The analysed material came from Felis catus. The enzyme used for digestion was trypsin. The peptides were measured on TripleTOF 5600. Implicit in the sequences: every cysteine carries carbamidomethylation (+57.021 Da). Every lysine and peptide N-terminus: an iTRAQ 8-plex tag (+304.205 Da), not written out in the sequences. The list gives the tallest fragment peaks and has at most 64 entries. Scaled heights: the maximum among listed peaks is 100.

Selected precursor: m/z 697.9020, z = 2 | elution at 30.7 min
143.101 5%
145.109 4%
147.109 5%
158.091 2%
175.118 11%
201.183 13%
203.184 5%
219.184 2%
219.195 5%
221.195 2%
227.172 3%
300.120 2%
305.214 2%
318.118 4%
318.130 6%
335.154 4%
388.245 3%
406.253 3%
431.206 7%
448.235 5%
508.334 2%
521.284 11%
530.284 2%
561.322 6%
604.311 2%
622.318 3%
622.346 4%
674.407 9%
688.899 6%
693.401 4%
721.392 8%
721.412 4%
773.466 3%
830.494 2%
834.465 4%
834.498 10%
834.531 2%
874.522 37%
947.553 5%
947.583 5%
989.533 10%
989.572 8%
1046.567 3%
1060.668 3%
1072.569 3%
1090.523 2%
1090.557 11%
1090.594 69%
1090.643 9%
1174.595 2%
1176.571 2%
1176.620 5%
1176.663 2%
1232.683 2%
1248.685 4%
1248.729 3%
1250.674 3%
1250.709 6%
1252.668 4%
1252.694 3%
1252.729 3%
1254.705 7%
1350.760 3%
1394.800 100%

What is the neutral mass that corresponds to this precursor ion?
Result 1393.789 Da; calc: (m/z − 1.00728) × 2.

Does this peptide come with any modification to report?
The answer is no.

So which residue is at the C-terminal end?
It is arginine (R).

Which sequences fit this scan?
TDTVLILCR
Match confidence: confident, 99%

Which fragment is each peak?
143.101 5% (?)
145.109 4% (?)
147.109 5% (?)
158.091 2% (y(1)-NH3)
175.118 11% (y(1))
201.183 13% (?)
203.184 5% (?)
219.184 2% (?)
219.195 5% (?)
221.195 2% (?)
227.172 3% (?)
300.120 2% (?)
305.214 2% (cleaved tag)
318.118 4% (y(2)-NH3)
318.130 6% (?)
335.154 4% (y(2))
388.245 3% (?)
406.253 3% (b(1))
431.206 7% (y(3)-NH3)
448.235 5% (y(3))
508.334 2% (?)
521.284 11% (b(2))
530.284 2% (?)
561.322 6% (y(4))
604.311 2% (?)
622.318 3% (?)
622.346 4% (b(3))
674.407 9% (y(5))
688.899 6% (prec-H2O++)
693.401 4% (?)
721.392 8% (?)
721.412 4% (b(4))
773.466 3% (y(6))
830.494 2% (?)
834.465 4% (?)
834.498 10% (b(5))
834.531 2% (?)
874.522 37% (y(7))
947.553 5% (?)
947.583 5% (b(6))
989.533 10% (y(8))
989.572 8% (?)
1046.567 3% (?)
1060.668 3% (b(7))
1072.569 3% (?)
1090.523 2% (?)
1090.557 11% (?)
1090.594 69% (?)
1090.643 9% (?)
1174.595 2% (?)
1176.571 2% (?)
1176.620 5% (?)
1176.663 2% (?)
1232.683 2% (?)
1248.685 4% (?)
1248.729 3% (?)
1250.674 3% (?)
1250.709 6% (?)
1252.668 4% (?)
1252.694 3% (?)
1252.729 3% (?)
1254.705 7% (?)
1350.760 3% (?)
1394.800 100% (prec)